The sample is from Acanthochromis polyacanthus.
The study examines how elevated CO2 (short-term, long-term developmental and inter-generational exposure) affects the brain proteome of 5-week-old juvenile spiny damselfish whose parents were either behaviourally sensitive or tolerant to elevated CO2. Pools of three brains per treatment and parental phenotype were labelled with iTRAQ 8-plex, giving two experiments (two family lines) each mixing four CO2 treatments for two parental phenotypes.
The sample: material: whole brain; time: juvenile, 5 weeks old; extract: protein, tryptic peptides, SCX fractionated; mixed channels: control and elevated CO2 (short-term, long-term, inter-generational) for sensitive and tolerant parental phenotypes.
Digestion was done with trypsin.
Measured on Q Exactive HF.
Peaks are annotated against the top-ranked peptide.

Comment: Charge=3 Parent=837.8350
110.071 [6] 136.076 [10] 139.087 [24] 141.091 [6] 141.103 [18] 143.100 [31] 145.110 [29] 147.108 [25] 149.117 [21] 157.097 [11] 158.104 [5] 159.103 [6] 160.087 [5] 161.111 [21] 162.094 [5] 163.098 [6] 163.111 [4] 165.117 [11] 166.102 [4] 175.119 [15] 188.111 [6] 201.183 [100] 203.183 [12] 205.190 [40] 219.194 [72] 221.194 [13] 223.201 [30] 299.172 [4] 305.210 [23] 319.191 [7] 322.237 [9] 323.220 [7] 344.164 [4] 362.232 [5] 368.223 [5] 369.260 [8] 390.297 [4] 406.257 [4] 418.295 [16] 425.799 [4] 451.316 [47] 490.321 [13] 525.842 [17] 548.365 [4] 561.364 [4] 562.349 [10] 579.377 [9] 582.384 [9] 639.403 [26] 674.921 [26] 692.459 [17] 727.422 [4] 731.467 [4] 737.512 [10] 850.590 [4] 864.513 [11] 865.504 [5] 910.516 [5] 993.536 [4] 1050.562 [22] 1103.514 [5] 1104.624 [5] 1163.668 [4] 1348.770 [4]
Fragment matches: y1 +K(itraq8) (451.316) | y2 +Q (579.377) | y3 +L (692.459) | y5 +GD (864.513) | y6 +E (993.536) | y7 +G (1050.562) | y8 +L (1163.668) | b1 +(itraq8)-K(itraq8) (737.512) | b1(2+) (369.260) | b2 +I (850.590) | b2(2+) (425.799) | b3(2+) +E (490.321) | b4(2+) +A (525.842) | b5(2+) +I (582.384) | b6(2+) +N (639.403) | b7(2+) +A (674.921) | b8(2+) +L (731.467) | b12(2+) (910.516) | y2-18 (561.364) | y2-17 (562.349) | internal AIN (299.172) | whole tag (305.210)
Peptide matches:
* (itraq8)-K(itraq8)IEAINALGEGDLQK(itraq8) (99%)
Molecular formula: C90[13C]21H191N28[15N]3O33 | Calculated monoisotopic mass: 2510.4836 Da | Intensity explained: 31% | Backbone bonds with an ion: 13 of 14 | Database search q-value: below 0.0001 | Protein's organism: Acanthochromis polyacanthus | Observed mass: 2510.483 Da | Order not shown by the fragments: G11-D12